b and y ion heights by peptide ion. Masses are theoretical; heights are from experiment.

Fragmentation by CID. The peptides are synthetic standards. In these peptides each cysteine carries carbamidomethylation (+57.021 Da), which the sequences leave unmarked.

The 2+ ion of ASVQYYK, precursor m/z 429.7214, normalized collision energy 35
• [147.113, 8] <y(1)>
• [159.076, 20] <b(2)>
• [258.145, 5] <b(3)>
• [310.176, 19] <y(2)>
• [350.687, 52] <y(5)^2>
• [386.203, 11] <b(4)>
• [394.203, 7] <y(6)^2>
• [473.239, 27] <y(3)>
• [549.267, 7] <b(5)>
• [601.298, 72] <y(4)>
• [700.366, 100] <y(5)>
• [712.330, 13] <b(6)>
• [787.398, 15] <y(6)>

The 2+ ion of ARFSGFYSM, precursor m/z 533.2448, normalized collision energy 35
• [150.058, 1] <y(1)>
• [228.146, 3] <b(2)>
• [237.090, 51] <y(2)>
• [260.137, 1] <b(5)^2>
• [333.672, 1] <b(6)^2>
• [375.214, 11] <b(3)>
• [400.154, 27] <y(3)>
• [415.203, 7] <b(7)^2>
• [458.719, 33] <b(8)^2>
• [462.246, 7] <b(4)>
• [497.726, 1] <y(8)^2>
• [519.267, 4] <b(5)>
• [547.222, 2] <y(4)>
• [604.244, 2] <y(5)>
• [666.336, 48] <b(6)>
• [691.276, 6] <y(6)>
• [829.399, 100] <b(7)>
• [838.344, 67] <y(7)>
• [916.431, 54] <b(8)>
• [994.445, 1] <y(8)>

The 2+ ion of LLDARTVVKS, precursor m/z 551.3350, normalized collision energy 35
• [227.175, 9] <b(2)>
• [234.145, 10] <y(2)>
• [267.168, 1] <y(5)^2>
• [285.174, 1] <b(5)^2>
• [333.213, 5] <y(3)>
• [335.698, 1] <b(6)^2>
• [342.202, 6] <b(3)>
• [345.219, 1] <y(6)^2>
• [380.737, 16] <y(7)^2>
• [385.232, 3] <b(7)^2>
• [413.239, 3] <b(4)>
• [432.282, 6] <y(4)>
• [434.766, 3] <b(8)^2>
• [438.251, 24] <y(8)^2>
• [494.793, 15] <y(9)^2>
• [498.814, 71] <b(9)^2>
• [533.329, 66] <y(5)>
• [569.341, 3] <b(5)>
• [670.388, 5] <b(6)>
• [689.430, 3] <y(6)>
• [760.468, 9] <y(7)>
• [769.457, 27] <b(7)>
• [868.525, 100] <b(8)>
• [875.495, 18] <y(8)>
• [988.579, 1] <y(9)>
• [996.620, 4] <b(9)>

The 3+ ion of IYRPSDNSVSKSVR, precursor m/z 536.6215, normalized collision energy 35
• [175.119, 9] <y(1)>
• [181.113, 1] <y(3)^2>
• [217.132, 12] <b(3)^2>
• [245.161, 8] <y(4)^2>
• [274.187, 3] <y(2)>
• [277.155, 3] <b(2)>
• [288.677, 13] <y(5)^2>
• [309.174, 1] <b(5)^2>
• [338.211, 9] <y(6)^2>
• [361.219, 27] <y(3)>
• [366.687, 1] <b(6)^2>
• [381.727, 5] <y(7)^2>
• [423.709, 8] <b(7)^2>
• [433.256, 10] <b(3)>
• [438.749, 45] <y(8)^2>
• [467.225, 24] <b(8)^2>
• [489.314, 22] <y(4)>
• [496.262, 14] <y(9)^2>
• [516.759, 10] <b(9)^2>
• [530.309, 22] <b(4)>
• [560.275, 3] <b(10)^2>
• [576.346, 100] <y(5)>
• [588.304, 12] <y(11)^2>
• [617.341, 17] <b(5)>
• [624.323, 3] <b(11)^2>
• [666.355, 11] <y(12)^2>
• [667.839, 4] <b(12)^2>
• [675.415, 19] <y(6)>
• [717.373, 3] <b(13)^2>
• [732.367, 41] <b(6)>
• [747.887, 15] <y(13)^2>
• [762.447, 5] <y(7)>
• [846.410, 16] <b(7)>
• [876.490, 1] <y(8)>
• [933.442, 22] <b(8)>
• [991.517, 1] <y(9)>
• [1032.511, 9] <b(9)>
• [1078.549, 1] <y(10)>
• [1119.543, 3] <b(10)>
• [1175.601, 1] <y(11)>
• [1247.638, 1] <b(11)>
• [1334.670, 1] <b(12)>

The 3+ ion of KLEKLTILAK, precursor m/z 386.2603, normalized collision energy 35
• [147.113, 11] <y(1)>
• [166.121, 1] <y(3)^2>
• [186.118, 1] <b(3)^2>
• [218.150, 8] <y(2)>
• [222.663, 3] <y(4)^2>
• [242.186, 3] <b(2)>
• [250.166, 1] <b(4)^2>
• [273.186, 6] <y(5)^2>
• [306.708, 7] <b(5)^2>
• [329.729, 13] <y(6)^2>
• [331.234, 29] <y(3)>
• [357.231, 6] <b(6)^2>
• [371.229, 17] <b(3)>
• [393.776, 7] <y(7)^2>
• [413.773, 5] <b(7)^2>
• [444.318, 29] <y(4)>
• [458.297, 16] <y(8)^2>
• [499.324, 16] <b(4)>
• [505.834, 40] <b(9)^2>
• [514.839, 100] <y(9)^2>
• [545.366, 32] <y(5)>
• [612.408, 3] <b(5)>
• [658.450, 8] <y(6)>
• [713.456, 1] <b(6)>
• [786.545, 4] <y(7)>
• [826.540, 1] <b(7)>
• [915.587, 1] <y(8)>
• [939.624, 1] <b(8)>

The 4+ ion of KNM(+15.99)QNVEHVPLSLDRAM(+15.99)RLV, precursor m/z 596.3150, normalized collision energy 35
• [194.139, 1] <y(3)^2>
• [231.170, 1] <y(2)>
• [243.145, 1] <b(2)>
• [254.487, 1] <y(6)^3>
• [303.176, 1] <y(5)^2>
• [316.645, 1] <b(5)^2>
• [330.524, 1] <y(8)^3>
• [333.156, 1] <b(8)^3>
• [359.534, 1] <y(9)^3>
• [366.178, 1] <b(9)^3>
• [366.179, 1] <b(6)^2>
• [381.226, 2] <y(6)^2>
• [387.271, 1] <y(3)>
• [390.181, 1] <b(3)>
• [397.229, 1] <y(10)^3>
• [398.529, 1] <b(10)^3>
• [436.224, 1] <b(11)^3>
• [438.740, 1] <y(7)^2>
• [465.235, 1] <b(12)^3>
• [495.282, 1] <y(8)^2>
• [499.230, 33] <b(8)^2>
• [502.929, 2] <b(13)^3>
• [508.289, 7] <y(13)^3>
• [518.239, 1] <b(4)>
• [538.798, 4] <y(9)^2>
• [541.272, 2] <b(14)^3>
• [548.764, 19] <b(9)^2>
• [551.303, 2] <y(14)^3>
• [584.326, 1] <y(15)^3>
• [595.340, 1] <y(10)^2>
• [597.290, 1] <b(10)^2>
• [605.344, 1] <y(5)>
• [622.340, 1] <y(16)^3>
• [632.282, 1] <b(5)>
• [643.866, 100] <y(11)^2>
• [653.832, 1] <b(11)^2>
• [665.026, 1] <y(17)^3>
• [693.400, 11] <y(12)^2>
• [697.348, 1] <b(12)^2>
• [718.030, 1] <b(18)^3>
• [731.350, 13] <b(6)>
• [752.053, 17] <y(19)^3>
• [755.725, 2] <b(19)^3>
• [761.930, 11] <y(13)^2>
• [811.404, 1] <b(14)^2>
• [826.451, 5] <y(14)^2>
• [860.393, 6] <b(7)>
• [876.472, 1] <y(7)>
• [889.454, 1] <b(15)^2>
• [933.007, 1] <y(16)^2>
• [989.556, 1] <y(8)>
• [997.036, 2] <y(17)^2>
• [997.452, 2] <b(8)>
• [998.491, 1] <b(17)^2>
• [1070.554, 1] <y(18)^2>
• [1076.541, 1] <b(18)^2>
• [1076.588, 1] <y(9)>
• [1096.520, 1] <b(9)>
• [1193.573, 1] <b(10)>
• [1286.725, 1] <y(11)>
• [1506.773, 1] <b(13)>
• [1750.963, 1] <y(15)>

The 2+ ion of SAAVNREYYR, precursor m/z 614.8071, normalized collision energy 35
• [175.119, 11] <y(1)>
• [230.114, 23] <b(3)>
• [300.167, 3] <b(6)^2>
• [329.182, 8] <b(4)>
• [338.182, 18] <y(2)>
• [443.225, 6] <b(5)>
• [450.720, 8] <y(6)^2>
• [500.254, 18] <y(7)^2>
• [501.246, 87] <y(3)>
• [527.751, 16] <b(9)^2>
• [535.773, 16] <y(8)^2>
• [571.291, 43] <y(9)^2>
• [599.326, 47] <b(6)>
• [630.288, 40] <y(4)>
• [728.369, 65] <b(7)>
• [786.389, 4] <y(5)>
• [891.432, 53] <b(8)>
• [900.432, 7] <y(6)>
• [999.501, 2] <y(7)>
• [1054.495, 100] <b(9)>
• [1070.538, 2] <y(8)>

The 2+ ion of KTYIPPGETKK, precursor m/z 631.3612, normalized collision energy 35
• [230.150, 5] <b(2)>
• [275.208, 1] <y(2)>
• [302.179, 1] <b(5)^2>
• [330.190, 1] <y(6)^2>
• [376.255, 6] <y(3)>
• [378.716, 7] <y(7)^2>
• [379.216, 1] <b(7)^2>
• [393.213, 1] <b(3)>
• [435.258, 1] <y(8)^2>
• [494.261, 1] <b(9)^2>
• [506.297, 38] <b(4)>
• [558.308, 6] <b(10)^2>
• [562.320, 1] <y(5)>
• [567.314, 20] <y(10)^2>
• [659.372, 4] <y(6)>
• [700.403, 1] <b(6)>
• [756.425, 100] <y(7)>
• [757.424, 26] <b(7)>
• [869.509, 7] <y(8)>
• [886.467, 6] <b(8)>
• [987.515, 3] <b(9)>
• [1032.572, 12] <y(9)>
• [1115.609, 13] <b(10)>
• [1133.620, 17] <y(10)>

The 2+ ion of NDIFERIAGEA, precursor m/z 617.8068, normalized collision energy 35
• [219.098, 1] <y(2)>
• [230.077, 6] <b(2)>
• [276.119, 15] <y(3)>
• [308.674, 1] <y(6)^2>
• [343.161, 26] <b(3)>
• [347.156, 7] <y(4)>
• [373.196, 1] <y(7)^2>
• [388.190, 1] <b(6)^2>
• [444.732, 1] <b(7)^2>
• [460.240, 4] <y(5)>
• [480.251, 7] <b(8)^2>
• [490.230, 5] <b(4)>
• [503.272, 2] <y(9)^2>
• [508.762, 3] <b(9)^2>
• [560.785, 1] <y(10)^2>
• [573.283, 100] <b(10)^2>
• [745.384, 12] <y(7)>
• [775.373, 6] <b(6)>
• [888.457, 20] <b(7)>
• [892.452, 40] <y(8)>
• [959.495, 59] <b(8)>
• [1005.536, 8] <y(9)>
• [1016.516, 7] <b(9)>
• [1120.563, 1] <y(10)>
• [1145.559, 1] <b(10)>

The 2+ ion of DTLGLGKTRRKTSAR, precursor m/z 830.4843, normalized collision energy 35
• [246.156, 1] <y(2)>
• [330.166, 1] <b(3)>
• [333.188, 1] <y(3)>
• [343.198, 1] <b(7)^2>
• [387.187, 1] <b(4)>
• [393.721, 1] <b(8)^2>
• [434.236, 1] <y(4)>
• [471.772, 1] <b(9)^2>
• [488.294, 1] <y(8)^2>
• [500.271, 1] <b(5)>
• [552.341, 1] <y(9)^2>
• [557.293, 1] <b(6)>
• [562.331, 5] <y(5)>
• [580.852, 1] <y(10)^2>
• [637.394, 2] <y(11)^2>
• [664.394, 1] <b(12)^2>
• [665.905, 5] <y(12)^2>
• [718.432, 5] <y(6)>
• [722.447, 4] <y(13)^2>
• [743.428, 51] <b(14)^2>
• [772.971, 100] <y(14)^2>
• [786.436, 12] <b(8)>
• [874.533, 1] <y(7)>
• [942.537, 5] <b(9)>
• [975.581, 1] <y(8)>
• [1098.638, 2] <b(10)>
• [1103.676, 1] <y(9)>
• [1160.697, 1] <y(10)>
• [1226.733, 1] <b(11)>
• [1327.781, 1] <b(12)>
• [1330.803, 1] <y(12)>
• [1414.812, 1] <b(13)>
• [1443.887, 1] <y(13)>
• [1485.850, 4] <b(14)>